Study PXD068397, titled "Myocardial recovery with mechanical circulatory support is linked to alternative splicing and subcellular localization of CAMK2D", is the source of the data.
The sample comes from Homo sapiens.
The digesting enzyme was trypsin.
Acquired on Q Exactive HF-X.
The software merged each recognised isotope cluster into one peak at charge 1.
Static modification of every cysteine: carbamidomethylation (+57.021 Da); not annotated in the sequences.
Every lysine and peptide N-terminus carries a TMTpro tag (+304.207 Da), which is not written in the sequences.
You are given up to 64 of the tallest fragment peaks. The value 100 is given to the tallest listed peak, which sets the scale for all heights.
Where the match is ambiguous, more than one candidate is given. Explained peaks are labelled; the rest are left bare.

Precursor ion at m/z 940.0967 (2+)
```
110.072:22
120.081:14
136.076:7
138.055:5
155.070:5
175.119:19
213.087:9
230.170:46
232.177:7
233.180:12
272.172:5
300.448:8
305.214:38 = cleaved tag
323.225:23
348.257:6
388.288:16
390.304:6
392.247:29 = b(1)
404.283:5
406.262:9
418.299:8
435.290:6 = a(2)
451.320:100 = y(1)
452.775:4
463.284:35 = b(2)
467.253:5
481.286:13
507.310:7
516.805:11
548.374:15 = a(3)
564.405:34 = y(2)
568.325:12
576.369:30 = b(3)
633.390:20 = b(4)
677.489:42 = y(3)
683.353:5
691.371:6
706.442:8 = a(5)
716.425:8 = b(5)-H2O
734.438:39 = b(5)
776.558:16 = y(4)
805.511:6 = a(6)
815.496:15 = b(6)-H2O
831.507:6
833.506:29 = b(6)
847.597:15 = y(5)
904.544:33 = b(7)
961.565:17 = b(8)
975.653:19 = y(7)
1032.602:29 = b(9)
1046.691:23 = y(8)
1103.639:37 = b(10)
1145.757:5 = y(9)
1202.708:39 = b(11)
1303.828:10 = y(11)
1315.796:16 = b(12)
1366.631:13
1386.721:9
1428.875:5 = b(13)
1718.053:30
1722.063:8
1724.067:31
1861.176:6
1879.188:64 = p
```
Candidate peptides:
* SALGTVAGAAVLLK	99%
Calculated monoisotopic mass: 1878.1799 Da; Matched intensity: 66%; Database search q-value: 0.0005; From protein: Retinol dehydrogenase 13 (RDH13, Q8NBN7); Protein positions: 9-22; Neutral mass: 1878.179 Da; Order not shown by the fragments: none